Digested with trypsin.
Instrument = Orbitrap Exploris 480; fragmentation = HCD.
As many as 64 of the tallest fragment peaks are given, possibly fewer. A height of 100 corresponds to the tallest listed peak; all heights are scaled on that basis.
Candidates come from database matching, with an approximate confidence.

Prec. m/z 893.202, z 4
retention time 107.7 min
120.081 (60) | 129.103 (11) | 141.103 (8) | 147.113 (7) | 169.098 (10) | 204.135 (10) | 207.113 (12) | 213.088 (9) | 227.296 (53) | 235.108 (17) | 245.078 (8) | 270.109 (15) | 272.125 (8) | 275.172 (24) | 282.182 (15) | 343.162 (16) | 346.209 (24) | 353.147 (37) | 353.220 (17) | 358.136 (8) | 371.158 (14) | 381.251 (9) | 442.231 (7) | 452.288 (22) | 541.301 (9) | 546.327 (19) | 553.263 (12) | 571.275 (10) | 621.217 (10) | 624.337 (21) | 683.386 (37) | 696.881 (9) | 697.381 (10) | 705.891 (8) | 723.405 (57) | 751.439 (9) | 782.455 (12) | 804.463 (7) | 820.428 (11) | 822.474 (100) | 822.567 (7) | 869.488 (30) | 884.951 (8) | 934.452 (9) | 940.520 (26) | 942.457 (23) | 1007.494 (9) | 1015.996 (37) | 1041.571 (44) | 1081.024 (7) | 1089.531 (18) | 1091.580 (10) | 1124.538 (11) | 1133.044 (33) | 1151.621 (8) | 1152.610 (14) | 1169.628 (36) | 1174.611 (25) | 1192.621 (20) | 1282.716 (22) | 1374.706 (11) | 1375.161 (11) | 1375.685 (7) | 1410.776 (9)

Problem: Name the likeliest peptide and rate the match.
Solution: APIAVGDVVPDGTISFFDENDQLQTASVHSLAAGK, 99%

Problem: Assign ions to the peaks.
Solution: [(147.11, "y1 +K"), (204.14, "y2 +G"), (275.17, "y3 +A"), (346.21, "y4 +A"), (546.33, "y6 +SL"), (683.39, "y7 +H"), (782.46, "y8 +V"), (869.49, "y9 +S"), (940.52, "y10 +A"), (1041.57, "y11 +T"), (1169.63, "y12 +Q"), (1282.72, "y13 +L"), (1410.78, "y14 +Q"), (705.89, "y14++"), (820.43, "y16++ +ND"), (884.95, "y17++ +E"), (942.46, "y18++ +D"), (1016.00, "y19++ +F"), (1089.53, "y20++ +F"), (1133.04, "y21++ +S"), (169.10, "b2 +AP"), (282.18, "b3 +I"), (353.22, "b4 +A"), (452.29, "b5 +V"), (624.34, "b7 +GD"), (723.41, "b8 +V"), (822.47, "b9 +V"), (1091.58, "b12 +PDG"), (1192.62, "b13 +T"), (129.10, "y1-H2O"), (1151.62, "y12-H2O"), (1152.61, "y12-NH3"), (696.88, "y14-H2O++"), (697.38, "y14-NH3++"), (1081.02, "y20-NH3++"), (1124.54, "y21-NH3++"), (804.46, "b9-H2O"), (1174.61, "b13-H2O"), (141.10, "a2"), (207.11, "int. SF-CO"), (213.09, "int. PD"), (235.11, "int. SF"), (245.08, "int. DE"), (270.11, "int. PDG"), (272.13, "int. VGD"), (343.16, "int. AVGD"), (358.14, "int. NDQ"), (371.16, "int. PDGT"), (381.25, "int. PIAV"), (571.28, "int. PDGTIS"), (120.08, "immonium F")]

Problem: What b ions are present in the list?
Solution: b2, b3, b4, b5, b7, b8, b9, b12 and b13.

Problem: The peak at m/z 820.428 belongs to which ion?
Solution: For m/z 820.428, the assignment is y16++: the last 16 residues (NDQLQTASVHSLAAGK), charge 2+.

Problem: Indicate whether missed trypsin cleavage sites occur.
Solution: No site was missed.

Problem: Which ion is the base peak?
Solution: The identity of the m/z 822.474 peak is b9: the first 9 residues (APIAVGDVV), charge 1+.